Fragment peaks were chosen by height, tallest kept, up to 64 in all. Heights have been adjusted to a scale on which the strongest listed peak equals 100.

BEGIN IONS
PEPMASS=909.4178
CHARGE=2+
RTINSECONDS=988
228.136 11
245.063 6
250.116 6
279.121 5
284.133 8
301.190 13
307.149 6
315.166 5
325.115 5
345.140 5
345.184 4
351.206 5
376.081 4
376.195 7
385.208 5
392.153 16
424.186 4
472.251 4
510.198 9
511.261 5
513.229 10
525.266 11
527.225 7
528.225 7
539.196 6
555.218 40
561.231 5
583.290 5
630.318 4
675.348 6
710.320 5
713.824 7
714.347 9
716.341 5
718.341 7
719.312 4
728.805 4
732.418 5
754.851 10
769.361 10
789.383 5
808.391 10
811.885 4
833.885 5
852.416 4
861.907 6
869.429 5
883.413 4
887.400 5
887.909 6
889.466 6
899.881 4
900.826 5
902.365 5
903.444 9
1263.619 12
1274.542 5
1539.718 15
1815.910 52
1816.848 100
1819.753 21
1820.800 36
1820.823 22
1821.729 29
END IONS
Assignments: no ion series assigned
Proposed sequence: unassigned
Neutral mass: 1816.821 Da

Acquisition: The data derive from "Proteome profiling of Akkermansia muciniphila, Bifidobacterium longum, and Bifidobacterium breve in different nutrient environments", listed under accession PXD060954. Source organism: Akkermansia muciniphila ATCC BAA-835. Conditions of this sample: strain: ATCC BAA-835; treatment: monoculture; medium: BHI base medium; material: cell pellet; time: 24 h. Digestion: trypsin. The instrument in this experiment was timsTOF Pro.